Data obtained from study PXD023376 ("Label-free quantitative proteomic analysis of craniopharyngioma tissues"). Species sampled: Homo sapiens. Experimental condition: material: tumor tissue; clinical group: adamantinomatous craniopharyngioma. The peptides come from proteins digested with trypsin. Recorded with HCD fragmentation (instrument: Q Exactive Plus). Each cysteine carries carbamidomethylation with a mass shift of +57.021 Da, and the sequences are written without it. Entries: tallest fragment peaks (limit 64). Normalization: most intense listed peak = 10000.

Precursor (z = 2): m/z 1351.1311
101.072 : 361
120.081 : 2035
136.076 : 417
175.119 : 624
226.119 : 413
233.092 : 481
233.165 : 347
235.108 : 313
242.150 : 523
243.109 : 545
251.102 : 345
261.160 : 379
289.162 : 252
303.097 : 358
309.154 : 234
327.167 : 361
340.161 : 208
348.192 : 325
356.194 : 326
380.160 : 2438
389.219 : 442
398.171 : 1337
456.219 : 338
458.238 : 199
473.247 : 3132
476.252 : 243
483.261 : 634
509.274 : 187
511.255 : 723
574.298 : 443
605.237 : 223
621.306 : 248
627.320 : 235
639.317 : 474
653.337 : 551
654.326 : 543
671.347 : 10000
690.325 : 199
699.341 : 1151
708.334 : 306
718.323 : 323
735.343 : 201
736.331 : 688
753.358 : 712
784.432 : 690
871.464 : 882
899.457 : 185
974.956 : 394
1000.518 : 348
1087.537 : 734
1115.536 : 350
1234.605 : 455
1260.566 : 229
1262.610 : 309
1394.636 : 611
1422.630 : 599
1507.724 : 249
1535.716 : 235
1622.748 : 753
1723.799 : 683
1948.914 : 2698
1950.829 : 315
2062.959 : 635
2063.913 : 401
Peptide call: YSFLQNPQTS[Formyl]LCFSESIPTPSNR - 0.70 or YSFLQNPQTSLCFS[Formyl]ESIPTPSNR - 0.20
Same sequence; the site is what is uncertain.
Observed mass: 2700.248 Da
Explained peaks (first sequence): 101.07 immonium Q | 120.08 immonium F | 136.08 immonium Y | 175.12 y1 | 226.12 internal PQ | 233.09 b2-H2O | 233.17 internal FL-CO | 235.11 internal SF | 242.15 internal LQ | 243.11 internal QN | 251.10 b2 | 261.16 internal FL | 289.16 y2 | 309.15 internal PQT-H2O | 327.17 internal PQT | 340.16 internal QNP | 348.19 internal SFL | 356.19 internal LQN | 380.16 b3-H2O | 389.22 internal FLQ | 398.17 b3 | 456.22 y4-NH3 | 473.25 y4 | 476.25 internal SFLQ | 483.26 a4 | 511.26 b4 | 574.30 y5 | 621.31 b5-H2O | 639.32 b5 | 653.34 y6-H2O | 654.33 y6-NH3 | 671.35 y6 | 735.34 b6-H2O | 736.33 b6-NH3 | 753.36 b6 | 784.43 y7 | 871.46 y8 | 974.96 y17²⁺ | 1087.54 y10 | 1234.61 y11 | 1394.64 y12 | 1507.72 y13 | 1622.75 y14 | 1723.80 y15 | 1948.91 y17 | 2062.96 y18